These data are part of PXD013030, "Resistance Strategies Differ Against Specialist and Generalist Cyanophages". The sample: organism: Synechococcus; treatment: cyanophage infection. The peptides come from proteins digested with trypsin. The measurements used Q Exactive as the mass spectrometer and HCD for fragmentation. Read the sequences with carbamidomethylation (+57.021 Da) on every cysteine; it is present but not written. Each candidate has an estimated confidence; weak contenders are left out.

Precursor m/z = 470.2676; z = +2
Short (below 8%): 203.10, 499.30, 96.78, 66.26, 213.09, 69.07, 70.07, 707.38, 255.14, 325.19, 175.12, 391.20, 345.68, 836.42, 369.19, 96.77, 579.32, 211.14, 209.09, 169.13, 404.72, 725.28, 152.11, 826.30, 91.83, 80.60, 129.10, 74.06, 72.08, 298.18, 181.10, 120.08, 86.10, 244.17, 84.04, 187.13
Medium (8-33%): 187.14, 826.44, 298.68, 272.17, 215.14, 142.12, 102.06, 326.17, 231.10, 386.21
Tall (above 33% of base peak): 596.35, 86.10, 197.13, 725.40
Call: ITEPLNPR
How sure: moderate
Alternative assignments: LTEPLNPR (very weak)
Peak annotations (first sequence):
- y1, 175.12
- y2, 272.17
- y3, 386.21
- y4, 499.30
- y5, 596.35
- y5(2+), 298.68
- y6, 725.40
- y7, 826.44
- b2, 215.14
- y2-NH3, 255.14
- y3-NH3, 369.19
- y5-NH3, 579.32
- y6-H2O, 707.38
- y7-H2O(2+), 404.72
- b2-H2O, 197.13
- b3-H2O, 326.17
- a2, 187.14
- TE-CO internal, 203.10
- PL internal, 211.14
- TE-H2O internal, 213.09
- TE internal, 231.10
- PLN internal, 325.19
- imm P, 70.07
- imm T, 74.06
- imm E-H2O, 84.04
- imm L/I, 86.10
- imm E, 102.06